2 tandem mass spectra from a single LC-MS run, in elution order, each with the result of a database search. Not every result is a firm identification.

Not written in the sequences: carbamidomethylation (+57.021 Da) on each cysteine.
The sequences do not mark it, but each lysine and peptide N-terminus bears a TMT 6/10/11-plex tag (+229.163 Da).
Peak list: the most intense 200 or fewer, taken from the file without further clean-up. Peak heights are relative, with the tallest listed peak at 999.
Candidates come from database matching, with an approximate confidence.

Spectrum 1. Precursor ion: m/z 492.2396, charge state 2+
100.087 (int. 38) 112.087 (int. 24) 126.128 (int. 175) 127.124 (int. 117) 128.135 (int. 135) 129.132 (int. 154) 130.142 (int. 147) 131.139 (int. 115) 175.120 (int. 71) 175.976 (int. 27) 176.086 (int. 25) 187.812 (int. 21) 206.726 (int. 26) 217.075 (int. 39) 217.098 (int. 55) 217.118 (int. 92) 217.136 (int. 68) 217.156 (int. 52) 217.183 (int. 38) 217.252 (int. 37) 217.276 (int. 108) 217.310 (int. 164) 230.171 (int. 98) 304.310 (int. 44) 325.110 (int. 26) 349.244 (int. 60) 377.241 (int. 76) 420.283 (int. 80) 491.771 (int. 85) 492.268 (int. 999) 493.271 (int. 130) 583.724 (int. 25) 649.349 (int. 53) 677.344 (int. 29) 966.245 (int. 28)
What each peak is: -
Top candidate: unknown

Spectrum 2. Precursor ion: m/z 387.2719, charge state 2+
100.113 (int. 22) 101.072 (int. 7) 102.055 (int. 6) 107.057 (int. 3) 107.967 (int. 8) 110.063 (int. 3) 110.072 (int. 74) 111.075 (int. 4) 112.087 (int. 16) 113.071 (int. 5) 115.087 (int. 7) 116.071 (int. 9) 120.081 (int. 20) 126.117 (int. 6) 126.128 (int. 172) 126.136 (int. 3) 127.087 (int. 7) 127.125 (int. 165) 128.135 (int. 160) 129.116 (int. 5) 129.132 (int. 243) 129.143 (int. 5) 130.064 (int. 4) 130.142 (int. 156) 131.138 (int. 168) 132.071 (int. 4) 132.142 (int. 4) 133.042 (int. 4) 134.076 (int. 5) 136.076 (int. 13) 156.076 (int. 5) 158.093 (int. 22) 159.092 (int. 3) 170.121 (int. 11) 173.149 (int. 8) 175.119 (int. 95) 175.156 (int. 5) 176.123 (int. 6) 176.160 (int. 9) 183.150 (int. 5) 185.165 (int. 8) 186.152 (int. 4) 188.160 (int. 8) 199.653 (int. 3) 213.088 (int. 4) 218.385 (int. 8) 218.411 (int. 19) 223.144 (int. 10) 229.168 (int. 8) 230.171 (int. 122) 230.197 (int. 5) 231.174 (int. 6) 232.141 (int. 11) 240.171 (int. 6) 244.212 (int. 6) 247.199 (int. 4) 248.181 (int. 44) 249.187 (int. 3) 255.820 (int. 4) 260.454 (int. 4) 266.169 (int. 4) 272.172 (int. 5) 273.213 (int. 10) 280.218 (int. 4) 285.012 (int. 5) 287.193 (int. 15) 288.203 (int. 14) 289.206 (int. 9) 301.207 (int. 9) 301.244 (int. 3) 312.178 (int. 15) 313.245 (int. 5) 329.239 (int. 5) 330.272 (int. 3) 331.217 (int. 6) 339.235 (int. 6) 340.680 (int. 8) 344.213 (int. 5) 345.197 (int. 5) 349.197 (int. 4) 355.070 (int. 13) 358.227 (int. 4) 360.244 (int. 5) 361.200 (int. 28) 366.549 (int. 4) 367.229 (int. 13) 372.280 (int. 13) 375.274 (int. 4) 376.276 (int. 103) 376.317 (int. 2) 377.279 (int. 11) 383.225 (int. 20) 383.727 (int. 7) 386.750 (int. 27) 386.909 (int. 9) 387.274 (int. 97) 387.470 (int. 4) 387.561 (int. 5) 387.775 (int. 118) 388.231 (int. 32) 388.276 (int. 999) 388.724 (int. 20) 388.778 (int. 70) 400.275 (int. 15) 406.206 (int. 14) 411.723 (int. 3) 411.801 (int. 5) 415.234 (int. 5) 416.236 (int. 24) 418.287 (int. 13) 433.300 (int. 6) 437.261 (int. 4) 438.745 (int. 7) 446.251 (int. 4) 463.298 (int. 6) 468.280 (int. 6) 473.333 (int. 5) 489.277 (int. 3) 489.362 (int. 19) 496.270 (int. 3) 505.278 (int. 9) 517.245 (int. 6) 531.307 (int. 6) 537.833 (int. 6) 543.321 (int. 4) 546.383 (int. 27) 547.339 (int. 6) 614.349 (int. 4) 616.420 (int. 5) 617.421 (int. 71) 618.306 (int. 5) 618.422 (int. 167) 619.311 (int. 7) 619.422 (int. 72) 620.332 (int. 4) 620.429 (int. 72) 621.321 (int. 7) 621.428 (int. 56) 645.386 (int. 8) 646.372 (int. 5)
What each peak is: -
Top candidate: none found

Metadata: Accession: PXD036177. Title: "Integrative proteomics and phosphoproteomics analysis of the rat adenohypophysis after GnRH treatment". Species sampled: Rattus norvegicus. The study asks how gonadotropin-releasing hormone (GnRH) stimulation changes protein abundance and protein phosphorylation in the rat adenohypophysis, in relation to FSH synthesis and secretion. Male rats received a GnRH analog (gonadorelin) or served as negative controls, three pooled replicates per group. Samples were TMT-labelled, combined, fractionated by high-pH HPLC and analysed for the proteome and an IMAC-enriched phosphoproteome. Sample conditions: material: adenohypophysis; multiplexed conditions: negative control and GnRH (gonadorelin) treated. Digested with trypsin. Run on Q Exactive HF, fragmented with HCD.